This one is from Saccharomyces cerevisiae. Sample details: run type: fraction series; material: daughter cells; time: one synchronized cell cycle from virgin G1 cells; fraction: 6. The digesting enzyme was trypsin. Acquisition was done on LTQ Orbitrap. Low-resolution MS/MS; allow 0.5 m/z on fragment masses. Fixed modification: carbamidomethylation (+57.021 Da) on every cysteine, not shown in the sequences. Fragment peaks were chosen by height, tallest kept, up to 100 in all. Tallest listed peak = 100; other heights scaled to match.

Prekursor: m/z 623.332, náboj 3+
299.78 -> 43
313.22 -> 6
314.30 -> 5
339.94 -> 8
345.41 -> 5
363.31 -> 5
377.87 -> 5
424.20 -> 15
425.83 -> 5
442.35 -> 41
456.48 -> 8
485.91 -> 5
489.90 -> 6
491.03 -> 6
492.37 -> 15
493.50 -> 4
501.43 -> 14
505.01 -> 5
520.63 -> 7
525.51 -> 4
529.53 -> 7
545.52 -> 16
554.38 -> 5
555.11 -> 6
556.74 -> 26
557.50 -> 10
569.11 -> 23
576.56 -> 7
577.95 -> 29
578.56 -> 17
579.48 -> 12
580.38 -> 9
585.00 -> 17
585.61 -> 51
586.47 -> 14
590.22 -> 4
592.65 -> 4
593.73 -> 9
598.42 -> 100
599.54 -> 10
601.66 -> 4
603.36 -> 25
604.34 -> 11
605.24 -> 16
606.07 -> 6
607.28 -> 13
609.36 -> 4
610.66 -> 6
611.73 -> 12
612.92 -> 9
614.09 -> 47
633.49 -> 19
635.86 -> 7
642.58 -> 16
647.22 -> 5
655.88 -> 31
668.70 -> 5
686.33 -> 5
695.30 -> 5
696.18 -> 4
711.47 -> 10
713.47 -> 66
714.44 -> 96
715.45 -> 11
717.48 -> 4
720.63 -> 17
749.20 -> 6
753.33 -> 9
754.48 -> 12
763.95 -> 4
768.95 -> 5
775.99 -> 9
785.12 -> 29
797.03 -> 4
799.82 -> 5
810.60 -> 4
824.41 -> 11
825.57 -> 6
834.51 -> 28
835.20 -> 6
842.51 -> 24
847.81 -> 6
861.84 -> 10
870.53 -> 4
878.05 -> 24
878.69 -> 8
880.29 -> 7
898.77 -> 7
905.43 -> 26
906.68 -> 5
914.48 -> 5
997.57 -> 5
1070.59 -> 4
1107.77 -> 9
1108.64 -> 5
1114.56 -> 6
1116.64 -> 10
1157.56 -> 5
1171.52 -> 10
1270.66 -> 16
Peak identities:
- 345.41: y3
- 442.35: y4
- 598.42: y6
- 299.78: y6^2
- 713.47: y7
- 842.51: y8
- 485.91: y9^2
- 529.53: y10^2
- 577.95: y11^2
- 642.58: y12^2
- 456.48: b4
- 714.44: b6
- 578.56: b10^2
- 1270.66: b11
- 635.86: b11^2
- 861.84: b16^2
- 633.49: y12-18^2
- 599.54: y6 isotope
- 715.45: b6 isotope
Leading candidate: RISVEEPSKEDGVPPTK (confidence 99%)
Elemental formula: C80H134N22O29 | Calculated mass: 1866.9687 Da | Share of listed intensity explained: 38% | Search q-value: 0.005 | Protein: rRNA 2'-O-methyltransferase fibrillarin (NOP1, P15646) | Position in protein: 122-138 | Precursor neutral mass: 1866.974 Da | Order not shown by the fragments: R1-V4, G12-V13, P15-T16